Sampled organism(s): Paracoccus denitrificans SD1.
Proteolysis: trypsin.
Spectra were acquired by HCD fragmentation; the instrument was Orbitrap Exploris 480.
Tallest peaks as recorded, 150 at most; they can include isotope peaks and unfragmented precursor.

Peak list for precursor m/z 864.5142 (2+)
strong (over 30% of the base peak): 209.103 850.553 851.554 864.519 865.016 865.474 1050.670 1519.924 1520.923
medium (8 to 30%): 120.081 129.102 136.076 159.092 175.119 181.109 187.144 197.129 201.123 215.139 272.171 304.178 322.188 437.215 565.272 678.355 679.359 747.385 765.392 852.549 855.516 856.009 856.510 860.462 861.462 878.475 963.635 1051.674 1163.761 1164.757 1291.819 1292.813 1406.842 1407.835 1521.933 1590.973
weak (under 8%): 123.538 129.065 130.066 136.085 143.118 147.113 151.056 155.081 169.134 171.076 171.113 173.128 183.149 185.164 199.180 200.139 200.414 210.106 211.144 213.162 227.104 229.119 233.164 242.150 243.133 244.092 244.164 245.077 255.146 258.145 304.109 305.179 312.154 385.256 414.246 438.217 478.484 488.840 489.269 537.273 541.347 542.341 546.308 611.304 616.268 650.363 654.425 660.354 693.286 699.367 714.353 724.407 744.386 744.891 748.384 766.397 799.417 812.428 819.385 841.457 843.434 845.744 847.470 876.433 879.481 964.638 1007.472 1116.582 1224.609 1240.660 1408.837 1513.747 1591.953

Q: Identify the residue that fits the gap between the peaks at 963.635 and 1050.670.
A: Measured gap 87.035 versus residue mass 87.032: a match to serine (S).

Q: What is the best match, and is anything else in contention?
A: HALDQLSIPVLGVLPR (confidence 0.99)

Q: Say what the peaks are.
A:
143.118 → LG-CO internal
169.134 → PV-CO internal
171.113 → LG internal
173.128 → LS-CO internal
175.119 → y1
181.109 → a2
183.149 → IP-CO internal
185.164 → VL-CO internal
197.129 → PV internal
201.123 → LS internal
209.103 → b2
210.106 → b2 isotope
211.144 → IP internal
213.162 → VL internal
229.119 → LD internal
242.150 → QL internal
244.092 → DQ internal
255.146 → y2-NH3
272.171 → y2
304.178 → b3-H2O
305.179 → b3-H2O isotope
322.188 → b3
385.256 → y3
437.215 → b4
438.217 → b4 isotope
541.347 → y5
565.272 → b5
650.363 → a6
654.425 → y6
660.354 → b6-H2O
678.355 → b6
679.359 → b6 isotope
747.385 → b7-H2O
748.384 → b7-H2O isotope
765.392 → b7
766.397 → b7 isotope
850.553 → y8
851.554 → y8 isotope
855.516 → p-H2O 2+
856.009 → p-NH3 2+
856.510 → p-NH3 2+ isotope
860.462 → b8-H2O
861.462 → b8-H2O isotope
864.519 → p 2+
865.016 → p 2+ isotope
878.475 → b8
879.481 → b8 isotope
963.635 → y9
964.638 → y9 isotope
1050.670 → y10
1051.674 → y10 isotope
1163.761 → y11
1164.757 → y11 isotope
1291.819 → y12
1292.813 → y12 isotope
1406.842 → y13
1407.835 → y13 isotope
1408.837 → y13 2nd isotope
1519.924 → y14
1520.923 → y14 isotope
1521.933 → y14 2nd isotope
1590.973 → y15

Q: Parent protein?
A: Hydrogenobyrinate a,c-diamide synthase (cobB, A1B534), residues 164 to 179.